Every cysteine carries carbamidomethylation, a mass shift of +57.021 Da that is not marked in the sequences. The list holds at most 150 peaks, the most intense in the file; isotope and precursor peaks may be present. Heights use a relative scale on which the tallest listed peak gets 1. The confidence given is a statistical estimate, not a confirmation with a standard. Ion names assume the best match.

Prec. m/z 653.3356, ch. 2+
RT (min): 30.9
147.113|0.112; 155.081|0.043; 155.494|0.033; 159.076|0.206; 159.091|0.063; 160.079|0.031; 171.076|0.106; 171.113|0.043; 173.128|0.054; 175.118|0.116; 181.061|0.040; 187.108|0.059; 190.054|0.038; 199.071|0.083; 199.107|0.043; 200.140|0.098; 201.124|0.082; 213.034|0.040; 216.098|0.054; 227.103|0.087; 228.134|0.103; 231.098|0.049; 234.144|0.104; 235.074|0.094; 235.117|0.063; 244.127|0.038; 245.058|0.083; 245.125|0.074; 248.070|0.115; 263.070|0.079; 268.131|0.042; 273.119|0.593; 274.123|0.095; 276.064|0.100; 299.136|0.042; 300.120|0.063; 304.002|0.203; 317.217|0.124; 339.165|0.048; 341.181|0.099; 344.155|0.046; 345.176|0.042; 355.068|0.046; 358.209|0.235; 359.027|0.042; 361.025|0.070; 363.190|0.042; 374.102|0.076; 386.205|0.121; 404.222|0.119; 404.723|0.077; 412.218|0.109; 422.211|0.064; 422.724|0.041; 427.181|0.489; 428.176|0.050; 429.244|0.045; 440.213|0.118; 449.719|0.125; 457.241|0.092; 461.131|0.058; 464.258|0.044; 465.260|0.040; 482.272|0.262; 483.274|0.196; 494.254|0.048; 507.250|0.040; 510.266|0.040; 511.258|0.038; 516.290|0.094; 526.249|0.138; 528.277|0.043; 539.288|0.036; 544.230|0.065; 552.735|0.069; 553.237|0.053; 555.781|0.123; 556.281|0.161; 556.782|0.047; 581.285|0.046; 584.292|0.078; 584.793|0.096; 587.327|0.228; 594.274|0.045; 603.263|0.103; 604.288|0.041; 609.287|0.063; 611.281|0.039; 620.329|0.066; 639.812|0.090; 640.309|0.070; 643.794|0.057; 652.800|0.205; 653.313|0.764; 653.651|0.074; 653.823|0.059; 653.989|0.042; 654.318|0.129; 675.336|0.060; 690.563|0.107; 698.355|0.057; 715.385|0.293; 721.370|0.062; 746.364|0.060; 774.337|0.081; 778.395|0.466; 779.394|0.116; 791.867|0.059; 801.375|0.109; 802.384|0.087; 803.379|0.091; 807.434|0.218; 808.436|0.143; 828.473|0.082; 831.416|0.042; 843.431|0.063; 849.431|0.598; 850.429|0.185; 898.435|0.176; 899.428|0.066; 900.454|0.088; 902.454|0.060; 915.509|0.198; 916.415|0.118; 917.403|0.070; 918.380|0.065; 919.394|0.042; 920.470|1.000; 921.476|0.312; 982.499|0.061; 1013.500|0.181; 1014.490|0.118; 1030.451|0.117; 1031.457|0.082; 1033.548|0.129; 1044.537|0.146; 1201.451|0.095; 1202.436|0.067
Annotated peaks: 147.11 -> y1 | 159.08 -> b2 | 160.08 -> b2 isotope | 245.13 -> a3 | 273.12 -> b3 | 274.12 -> b3 isotope | 317.22 -> y3 | 358.21 -> a4 | 386.21 -> b4 | 429.24 -> a5 | 440.21 -> b5-NH3 | 457.24 -> b5 | 510.27 -> b6-H2O | 528.28 -> b6 | 620.33 -> y6 | 721.37 -> y7 | 778.40 -> y8 | 779.39 -> y8 isotope | 831.42 -> y9-H2O | 849.43 -> y9 | 850.43 -> y9 isotope | 902.45 -> y10-H2O | 920.47 -> y10 | 921.48 -> y10 isotope | 1033.55 -> y11
Likeliest peptide: TGNIAAGTSTN(deam)GIK, 95%
Modified residues: deamidation on N11
Calculated mass: 1304.6572 Da
Precursor mass error: -0.4 ppm
Intensity explained: 32%
Bond coverage: 9 of 13
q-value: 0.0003
Taxon: Bos taurus

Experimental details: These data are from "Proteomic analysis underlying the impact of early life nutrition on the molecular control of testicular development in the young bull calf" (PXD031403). The sample is from Bos taurus. Sample details: material: testes parenchyma. The enzyme used for digestion was trypsin. Acquisition: HCD on Q Exactive.